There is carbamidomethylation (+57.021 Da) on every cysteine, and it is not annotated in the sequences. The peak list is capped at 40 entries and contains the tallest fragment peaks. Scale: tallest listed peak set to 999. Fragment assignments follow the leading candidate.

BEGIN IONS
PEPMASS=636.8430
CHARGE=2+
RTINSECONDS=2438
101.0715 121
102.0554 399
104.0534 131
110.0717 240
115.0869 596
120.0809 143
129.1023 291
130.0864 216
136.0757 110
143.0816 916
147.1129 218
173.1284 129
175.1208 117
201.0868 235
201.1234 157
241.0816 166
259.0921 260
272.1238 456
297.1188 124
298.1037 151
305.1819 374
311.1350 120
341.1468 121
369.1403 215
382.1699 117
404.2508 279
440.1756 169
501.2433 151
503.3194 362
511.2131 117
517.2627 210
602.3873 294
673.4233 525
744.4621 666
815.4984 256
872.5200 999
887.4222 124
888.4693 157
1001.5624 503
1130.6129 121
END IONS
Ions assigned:
147.1129,y1
305.1819,y3
404.2508,y4
503.3194,y5
602.3873,y6
673.4233,y7
744.4621,y8
815.4984,y9
872.5200,y10
1001.5624,y11
1130.6129,y12
143.0816,b2
272.1238,b3
129.1023,y1-H2O
130.0864,y1-NH3
201.1234,y2-NH3
440.1756,b5-H2O
511.2131,b6-H2O
115.0869,a2
201.0868,internal AE
241.0816,internal EE-H2O
259.0921,internal EE
102.0554,imm(E)
Hits:
1) AAEEGAAAVVVSAK, probability 0.99
Molecular formula: C54H93N15O20
Calculated monoisotopic mass: 1271.6721 Da
Precursor mass error: -0.5 ppm
Share of listed intensity explained: 78%
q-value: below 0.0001
Observed mass: 1271.671 Da
Order not fixed by the main ion series: S12-A13

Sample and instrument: The sample is from Methylocystis hydrogenophila. Sample conditions: strain: SC2; material: cells. The peptides result from digestion with trypsin. Which instrument? Q Exactive.